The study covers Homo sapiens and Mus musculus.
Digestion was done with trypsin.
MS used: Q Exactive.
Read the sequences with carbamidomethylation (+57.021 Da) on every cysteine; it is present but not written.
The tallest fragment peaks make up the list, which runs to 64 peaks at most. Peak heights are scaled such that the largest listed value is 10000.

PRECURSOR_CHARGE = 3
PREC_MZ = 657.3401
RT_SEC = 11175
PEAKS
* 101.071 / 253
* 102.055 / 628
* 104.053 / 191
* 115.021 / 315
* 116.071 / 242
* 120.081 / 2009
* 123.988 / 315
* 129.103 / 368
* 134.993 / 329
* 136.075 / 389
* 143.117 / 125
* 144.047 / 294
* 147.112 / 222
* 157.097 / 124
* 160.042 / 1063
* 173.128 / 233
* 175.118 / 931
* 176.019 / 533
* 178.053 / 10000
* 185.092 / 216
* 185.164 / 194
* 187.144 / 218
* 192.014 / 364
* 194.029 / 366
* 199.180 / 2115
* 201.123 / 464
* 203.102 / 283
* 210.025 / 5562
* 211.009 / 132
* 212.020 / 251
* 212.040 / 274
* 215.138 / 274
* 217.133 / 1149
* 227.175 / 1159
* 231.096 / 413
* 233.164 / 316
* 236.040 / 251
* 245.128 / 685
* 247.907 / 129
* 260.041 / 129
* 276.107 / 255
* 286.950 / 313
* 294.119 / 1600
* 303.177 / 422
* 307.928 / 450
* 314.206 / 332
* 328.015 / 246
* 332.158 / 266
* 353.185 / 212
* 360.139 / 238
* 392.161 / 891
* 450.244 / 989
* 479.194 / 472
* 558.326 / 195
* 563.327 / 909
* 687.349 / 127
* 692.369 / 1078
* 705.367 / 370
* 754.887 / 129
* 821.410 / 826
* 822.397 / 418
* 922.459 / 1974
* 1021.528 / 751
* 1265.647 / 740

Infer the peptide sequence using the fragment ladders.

Neutral precursor mass: 1968.998 Da, from m/z 657.3401 at charge 3+.

We read the y series from the C-terminus, starting from water plus a proton (19.018):
y1 175.118: +156.100 = R
y2 303.177: +128.059 = Q
y3 450.244: +147.067 = F
y4 563.327: +113.083 = L/I
y5 692.369: +129.042 = E
y6 821.410: +129.041 = E
y7 922.459: +101.049 = T
y8 1021.528: +99.069 = V
y10 1265.647: +244.119 = a gap, perhaps F + P, or L/I + M
MH+ - last y ion: 704.36 = unidentified residues

Series: b; read from: N-terminus; start: a proton (1.007):
b2 227.175: +226.168 = a mass that would fit L/I + L/I
b3 314.206: +87.031 = S
b5 558.326: +244.120 = a gap, perhaps F + P, or L/I + M
b6 705.367: +147.041 = M(+15.99)

Putting the steps together: [gap 226.168]S[gap 244.120]M(+15.99)[gap 244.119]VTEELFQR. This is not a full sequence. Read L as L or I.

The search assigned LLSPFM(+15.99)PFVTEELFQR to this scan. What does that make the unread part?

226.168 Da is LL, whose residues add up to 226.168.
244.120 Da is PF, whose residues add up to 244.121.
244.119 Da is PF, whose residues add up to 244.121.
The whole peptide comes to 1969.002 Da, against 1968.998 measured.

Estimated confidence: 99%
What each peak is: 101.071: Q immonium, 102.055: E immonium, 104.053: M immonium, 120.081: F immonium, 175.118: y1, 199.180: a2, 227.175: b2, 303.177: y2, 314.206: b3, 332.158: SPF internal, 360.139: TEE internal, 392.161: PFM(+15.99) internal, 450.244: y3, 479.194: SPFM(+15.99) internal, 558.326: b5, 563.327: y4, 687.349: b6-18, 692.369: y5, 705.367: b6, 821.410: y6, 922.459: y7, 1021.528: y8, 1265.647: y10